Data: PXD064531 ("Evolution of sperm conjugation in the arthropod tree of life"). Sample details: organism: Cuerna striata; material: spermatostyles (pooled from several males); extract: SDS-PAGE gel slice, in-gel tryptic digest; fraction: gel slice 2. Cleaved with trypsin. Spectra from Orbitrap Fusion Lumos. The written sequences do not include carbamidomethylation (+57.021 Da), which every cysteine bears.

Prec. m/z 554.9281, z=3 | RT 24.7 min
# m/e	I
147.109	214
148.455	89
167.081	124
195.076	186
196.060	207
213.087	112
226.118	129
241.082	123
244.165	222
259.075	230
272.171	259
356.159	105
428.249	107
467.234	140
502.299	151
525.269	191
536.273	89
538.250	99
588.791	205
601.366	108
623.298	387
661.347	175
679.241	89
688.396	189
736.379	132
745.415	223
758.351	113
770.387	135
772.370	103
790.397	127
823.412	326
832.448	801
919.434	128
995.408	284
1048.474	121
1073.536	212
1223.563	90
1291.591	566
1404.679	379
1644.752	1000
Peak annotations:
- y(10), 1291.591
- y(11), 1404.679
- y(9)²⁺, 588.791
- y(5), 661.347
- y(7), 919.434
- y(6), 790.397
- b(2)-H2O, 241.082
- y(8), 1048.474
- y(12)-H2O²⁺, 758.351
- y(6)-H2O, 772.370
Suggested sequence: EELDKEEEEKQEK [99%]
Elemental formula: C68H111N17O31 | Monoisotopic mass: 1661.7632 Da | Precursor mass error: -0.4 ppm | Intensity explained: 24% | Backbone bonds with an ion: 7 of 12 | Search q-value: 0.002 | Measured neutral mass: 1661.762 Da | Order not shown by the fragments: E9-K13